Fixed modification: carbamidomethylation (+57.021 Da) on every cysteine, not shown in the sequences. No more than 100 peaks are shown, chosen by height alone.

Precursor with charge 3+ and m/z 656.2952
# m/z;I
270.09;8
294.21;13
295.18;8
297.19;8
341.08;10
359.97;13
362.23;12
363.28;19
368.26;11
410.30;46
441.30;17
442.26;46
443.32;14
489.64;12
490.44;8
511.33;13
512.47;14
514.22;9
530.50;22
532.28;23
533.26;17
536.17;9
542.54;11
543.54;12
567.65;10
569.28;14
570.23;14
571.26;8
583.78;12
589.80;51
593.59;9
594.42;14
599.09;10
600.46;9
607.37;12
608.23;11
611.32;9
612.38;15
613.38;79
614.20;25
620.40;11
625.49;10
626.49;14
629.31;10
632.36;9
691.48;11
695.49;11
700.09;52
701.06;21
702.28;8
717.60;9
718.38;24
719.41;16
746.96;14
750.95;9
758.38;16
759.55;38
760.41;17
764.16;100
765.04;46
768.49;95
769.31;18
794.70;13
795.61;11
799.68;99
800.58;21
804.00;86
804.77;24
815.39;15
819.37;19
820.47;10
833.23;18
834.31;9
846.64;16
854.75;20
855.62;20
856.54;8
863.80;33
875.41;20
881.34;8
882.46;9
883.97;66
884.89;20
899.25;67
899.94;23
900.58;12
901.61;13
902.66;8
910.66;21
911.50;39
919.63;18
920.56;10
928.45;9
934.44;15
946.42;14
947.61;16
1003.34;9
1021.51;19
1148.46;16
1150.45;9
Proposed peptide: [Acetyl]-SACAHTYLSDTWNRDK
P(correct): 99%
Molecular formula: C83H123N25O29S
Precursor error: -0.1 ppm
Share of listed intensity explained: 33%
Cleavages seen: 11 of 15
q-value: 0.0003
Source protein: Gim5A protein (TCDM_00118, V5BTC6)
Protein positions: 2-17
Taxon: Trypanosoma cruzi
Precursor neutral mass: 1965.864 Da
Assigned peaks: 532.28 is y4; 819.37 is y6; 410.30 is y6++; 934.44 is y7; 1021.51 is y8; 511.33 is y8++; 700.09 is y11++; 768.49 is y12++; 804.00 is y13++; 883.97 is y14++; 589.80 is y14+++; 919.63 is y15++; 613.38 is y15+++; 569.28 is b5; 833.23 is b7; 946.42 is b8; 1148.46 is b10; 625.49 is b11++; 718.38 is y5 or b12++; 820.47 is y6 isotope; 834.31 is b7 isotope

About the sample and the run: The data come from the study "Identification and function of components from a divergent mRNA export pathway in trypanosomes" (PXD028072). This one is from Trypanosoma cruzi Dm28c. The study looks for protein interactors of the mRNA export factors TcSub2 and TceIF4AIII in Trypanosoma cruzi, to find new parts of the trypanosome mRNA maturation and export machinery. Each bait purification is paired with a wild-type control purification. Recorded for this sample: strain: Dm28c; treatment: pull-down bait TcSub2. Enzyme: trypsin. The experiment used LTQ Orbitrap XL ETD as its mass spectrometer. Fragment masses are of low resolution, good to about 0.5 m/z.